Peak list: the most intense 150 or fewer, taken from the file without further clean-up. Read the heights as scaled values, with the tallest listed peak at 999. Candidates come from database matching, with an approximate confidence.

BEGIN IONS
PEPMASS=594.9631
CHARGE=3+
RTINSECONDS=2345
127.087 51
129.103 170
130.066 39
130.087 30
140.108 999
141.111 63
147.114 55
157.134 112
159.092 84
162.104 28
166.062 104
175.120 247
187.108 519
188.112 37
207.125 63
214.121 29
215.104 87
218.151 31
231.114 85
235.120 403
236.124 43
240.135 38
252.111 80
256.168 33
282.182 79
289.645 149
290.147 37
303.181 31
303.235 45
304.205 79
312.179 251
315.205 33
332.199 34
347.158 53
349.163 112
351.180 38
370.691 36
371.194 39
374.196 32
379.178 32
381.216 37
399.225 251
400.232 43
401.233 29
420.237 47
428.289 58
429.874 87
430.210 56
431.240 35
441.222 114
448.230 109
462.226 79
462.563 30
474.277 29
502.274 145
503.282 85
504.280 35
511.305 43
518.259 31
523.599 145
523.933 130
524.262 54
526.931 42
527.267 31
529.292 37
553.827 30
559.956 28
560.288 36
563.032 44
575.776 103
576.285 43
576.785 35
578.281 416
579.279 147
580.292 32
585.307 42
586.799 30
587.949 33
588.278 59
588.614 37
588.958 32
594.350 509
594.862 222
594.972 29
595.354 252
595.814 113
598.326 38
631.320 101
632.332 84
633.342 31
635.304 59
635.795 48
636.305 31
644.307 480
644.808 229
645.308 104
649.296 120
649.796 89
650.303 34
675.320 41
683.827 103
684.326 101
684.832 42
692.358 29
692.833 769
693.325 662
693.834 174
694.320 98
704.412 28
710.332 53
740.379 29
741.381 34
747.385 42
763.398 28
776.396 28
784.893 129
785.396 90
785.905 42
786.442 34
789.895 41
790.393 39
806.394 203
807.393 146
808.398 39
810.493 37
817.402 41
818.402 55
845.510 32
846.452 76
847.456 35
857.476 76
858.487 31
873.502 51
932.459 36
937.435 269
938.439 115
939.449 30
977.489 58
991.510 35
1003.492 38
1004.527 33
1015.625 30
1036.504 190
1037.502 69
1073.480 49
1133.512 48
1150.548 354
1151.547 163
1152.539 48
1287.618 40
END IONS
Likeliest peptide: DVK(prop)PHNVMIDHEHR 0.90
Modifications: propionylation on K3 | Monoisotopic mass: 1781.8631 Da
Ion assignments:
- 692.833: y(11)++
- 187.108: a(2)
- 644.307: y(10)++
- 578.281: y(4)
- 235.120: PH internal
- 1150.548: y(9)
- 937.435: y(7)
- 399.225: b(3)
- 312.179: y(2)
- 175.120: y(1)
- 644.808: y(10)++ M+1
- 806.394: y(6)
- 1036.504: y(8)
- 1151.547: y(9) M+1
- 289.645: y(4)++
- 579.279: y(4) M+1
- 807.393: y(6) M+1
- 523.599: y(12)+++
- 523.933: y(12)+++ M+1
- 784.893: y(12)++
- 938.439: y(7) M+1
- 441.222: y(3)
- 349.163: PHN internal
- 448.230: PHNV internal
- 645.308: y(10)++ M+2
- 683.827: y(11)-H2O++
- 575.776: y(9)++
- 684.326: y(11)-H2O++ M+1
- 785.396: y(12)++ M+1
- 215.104: b(2)
- 252.111: HN internal
- 462.226: y(11)+++
- 282.182: K(prop)P internal
- 846.452: b(7)
- 1037.502: y(8) M+1
- 207.125: PH-CO internal
- 635.304: y(10)-H2O++
- 977.489: b(8)
- 347.158: y(5)++
- 635.795: y(10)-NH3++
- 1133.512: y(9)-NH3
- 236.124: PH internal M+1
- 400.232: b(3) M+1
- 684.832: y(11)-H2O++ M+2
- 747.385: b(6)
- 808.398: y(6) M+2
- 351.180: HNV internal
- 290.147: y(4)++ M+1
- 188.112: a(2) M+1
- 381.216: b(3)-H2O
- 847.456: b(7) M+1
- 374.196: b(6)++
- 462.563: y(11)+++ M+1
- 939.449: y(7) M+2
- 692.358: PHNVMI internal
- 214.121: NV internal

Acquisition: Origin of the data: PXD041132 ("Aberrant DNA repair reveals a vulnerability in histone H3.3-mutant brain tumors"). This sample is of Homo sapiens origin. Sample conditions: strain: U2OS; material: cells (histone gel bands from total extract). Digest: trypsin. Instrument: Q Exactive HF, HCD.